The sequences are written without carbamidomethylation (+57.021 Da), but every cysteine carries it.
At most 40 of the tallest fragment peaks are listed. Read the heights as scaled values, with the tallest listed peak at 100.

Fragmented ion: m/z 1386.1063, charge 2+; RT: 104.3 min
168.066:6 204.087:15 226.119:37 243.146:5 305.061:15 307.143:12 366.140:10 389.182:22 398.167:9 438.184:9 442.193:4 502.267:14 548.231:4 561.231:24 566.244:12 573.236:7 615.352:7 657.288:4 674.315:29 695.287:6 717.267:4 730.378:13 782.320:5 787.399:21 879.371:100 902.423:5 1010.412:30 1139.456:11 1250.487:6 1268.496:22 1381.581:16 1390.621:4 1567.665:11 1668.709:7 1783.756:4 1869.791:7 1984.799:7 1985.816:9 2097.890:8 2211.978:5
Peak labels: 307.143 -> y(2), 438.184 -> y(3), 566.244 -> y(4), 695.287 -> y(5), 782.320 -> y(6), 879.371 -> y(7), 1010.412 -> y(8), 1139.456 -> y(9), 1268.496 -> y(10), 1381.581 -> y(11), 1567.665 -> y(12), 1668.709 -> y(13), 1869.791 -> y(15), 1984.799 -> y(16), 2097.890 -> y(17), 398.167 -> b(4), 561.231 -> b(5), 674.315 -> b(6), 787.399 -> b(7), 902.423 -> b(8), 1390.621 -> b(12), 548.231 -> y(4)-H2O, 1250.487 -> y(10)-H2O, 657.288 -> b(6)-NH3, 226.119 -> int PQ, 389.182 -> int PQY, 442.193 -> int PSEQ, 502.267 -> int PQYL, 573.236 -> int PSEQM, 615.352 -> int PQYLL, 730.378 -> int PQYLLD, 1985.816 -> y(16) iso1
Top hit: GDPQYLLDSNTWIEEMPSEQMCK, confident
PTMs: only the fixed ones | Chemical formula: C118H179N29O42S3 | Monoisotopic mass: 2770.1925 Da | Cleavages seen: 17 of 22 | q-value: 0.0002 | Stretches of unproven order: G1-Q4, S9-N10, C22-K23

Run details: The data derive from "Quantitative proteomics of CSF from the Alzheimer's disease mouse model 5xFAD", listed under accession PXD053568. The sample material stems from Mus musculus. 5 µL CSF digested with LysC/trypsin in ammonium bicarbonate with deoxycholate, reduced and alkylated, STAGE-tip C18 desalting; EASY-nLC 1000, 120 min gradient, Q Exactive HF, DDA and DIA; label-free quantification. Recorded for this sample: material: cerebrospinal fluid. Peptides were generated by digestion with trypsin. Measured on Q Exactive HF (HCD).